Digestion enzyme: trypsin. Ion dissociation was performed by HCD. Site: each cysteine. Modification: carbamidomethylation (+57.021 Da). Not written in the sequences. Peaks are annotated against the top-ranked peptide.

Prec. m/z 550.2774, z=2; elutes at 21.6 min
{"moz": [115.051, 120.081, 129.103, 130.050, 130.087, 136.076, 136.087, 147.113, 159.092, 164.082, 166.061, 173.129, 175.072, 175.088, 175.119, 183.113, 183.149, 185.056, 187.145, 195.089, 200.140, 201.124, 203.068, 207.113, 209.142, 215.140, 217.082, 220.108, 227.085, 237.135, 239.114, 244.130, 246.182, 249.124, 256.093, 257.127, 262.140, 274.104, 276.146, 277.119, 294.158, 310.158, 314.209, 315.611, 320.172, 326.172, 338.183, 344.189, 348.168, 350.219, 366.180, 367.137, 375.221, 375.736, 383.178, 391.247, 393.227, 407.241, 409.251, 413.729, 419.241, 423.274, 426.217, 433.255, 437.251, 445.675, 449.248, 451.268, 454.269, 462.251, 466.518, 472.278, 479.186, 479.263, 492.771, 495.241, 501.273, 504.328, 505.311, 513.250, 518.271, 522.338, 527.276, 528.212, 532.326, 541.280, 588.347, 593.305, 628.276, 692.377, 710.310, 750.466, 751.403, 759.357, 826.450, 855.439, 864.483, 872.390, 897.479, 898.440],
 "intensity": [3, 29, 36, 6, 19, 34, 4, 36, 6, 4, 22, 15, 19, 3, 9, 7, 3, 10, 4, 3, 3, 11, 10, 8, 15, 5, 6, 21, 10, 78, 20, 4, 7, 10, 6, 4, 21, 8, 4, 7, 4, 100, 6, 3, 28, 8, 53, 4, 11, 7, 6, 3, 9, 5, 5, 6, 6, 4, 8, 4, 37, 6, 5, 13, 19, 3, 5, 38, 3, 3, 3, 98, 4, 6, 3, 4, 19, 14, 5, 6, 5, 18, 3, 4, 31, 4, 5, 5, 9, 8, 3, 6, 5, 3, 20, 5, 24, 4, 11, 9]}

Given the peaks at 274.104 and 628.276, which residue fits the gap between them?
Spacing 354.172 -> lysine (K) with biotinylation, residue mass 354.173.

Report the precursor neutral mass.
M = (m/z − 1.00728) × 2 = 1098.540 Da.

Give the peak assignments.
147.11 y1, 262.14 y2, 375.22 y3, 472.28 y4, 826.45 y5, 413.73 y5 2+, 449.25 y6 2+, 203.07 b2, 274.10 b3, 628.28 b4, 129.10 y1-H2O, 130.09 y1-NH3, 244.13 y2-H2O, 454.27 y4-H2O, 185.06 b2-H2O, 256.09 b3-H2O, 175.07 a2, 326.17 internal-PLD, 495.24 internal-SAK(bio)-H2O, 513.25 internal-SAK(bio)

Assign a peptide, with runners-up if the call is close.
DSAK(bio)PLDK - good, 90%

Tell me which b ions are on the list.
b2, b3 and b4.

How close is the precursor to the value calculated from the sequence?
By calculation the m/z is 550.2762, which means an error of +2.1 ppm.